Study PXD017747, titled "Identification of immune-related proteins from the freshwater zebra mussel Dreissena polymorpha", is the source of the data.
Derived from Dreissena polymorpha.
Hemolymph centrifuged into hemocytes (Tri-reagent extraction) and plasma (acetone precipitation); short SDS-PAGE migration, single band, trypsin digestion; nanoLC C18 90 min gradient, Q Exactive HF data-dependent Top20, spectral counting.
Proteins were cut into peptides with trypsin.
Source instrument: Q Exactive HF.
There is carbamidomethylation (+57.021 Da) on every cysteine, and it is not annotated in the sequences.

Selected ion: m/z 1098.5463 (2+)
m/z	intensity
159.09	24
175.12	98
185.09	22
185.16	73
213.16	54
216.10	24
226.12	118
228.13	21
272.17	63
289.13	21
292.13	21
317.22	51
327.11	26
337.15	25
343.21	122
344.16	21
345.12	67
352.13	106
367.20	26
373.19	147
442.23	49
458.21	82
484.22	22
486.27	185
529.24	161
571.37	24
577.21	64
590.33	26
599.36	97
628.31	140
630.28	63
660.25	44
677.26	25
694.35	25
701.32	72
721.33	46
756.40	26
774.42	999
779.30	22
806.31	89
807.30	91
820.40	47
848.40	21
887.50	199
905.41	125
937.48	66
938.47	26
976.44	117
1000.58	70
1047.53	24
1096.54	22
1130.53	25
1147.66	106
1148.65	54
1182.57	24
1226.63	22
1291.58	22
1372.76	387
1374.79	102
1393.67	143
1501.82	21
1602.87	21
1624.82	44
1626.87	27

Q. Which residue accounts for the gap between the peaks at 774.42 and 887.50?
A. The interval measures 113.08 and matches leucine or isoleucine (L/I), residue mass 113.08.

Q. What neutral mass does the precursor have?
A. Multiplying (m/z − 1.00728) by 2 gives a neutral mass of 2195.078 Da.

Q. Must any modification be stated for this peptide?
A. No, none.

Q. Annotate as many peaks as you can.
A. y3+ +AVK (317.22), y5+ +CI (590.33), y7+ +PS (774.42), y8+ +I (887.50), y9+ +I (1000.58), y10+ +F (1147.66), y12+ +PQ (1372.76), y13+ +E (1501.82), y14+ +T (1602.87), b3+ +MGY (352.13), y7-H2O+ (756.40), b6-NH3+ (577.21), b8-H2O+ (806.31), b8-NH3+ (807.30), b12-H2O+ (1291.58), int PS (185.09), int NT (216.10), int PQ (226.12), int GYA (292.13), int PSC-H2O (327.11), int AGNT (344.16), int PSC (345.12), int PQF (373.19), int IPSC (458.21), int PQFI (486.27), int PSCIA (529.24), int PSCIAV (628.31)

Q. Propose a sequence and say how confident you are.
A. MGYAGNTEPQFIIPSCIAVK
P(correct): 99%

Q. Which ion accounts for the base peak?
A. m/z 774.42 corresponds to y7+, i.e. the last 7 residues (PSCIAVK), charge 1+.

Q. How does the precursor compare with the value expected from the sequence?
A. Calc. m/z 1098.5450, error +1.2 ppm.

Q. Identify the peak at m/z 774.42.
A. The signal at m/z 774.42 corresponds to y7+, namely the last 7 residues (PSCIAVK), charge 1+.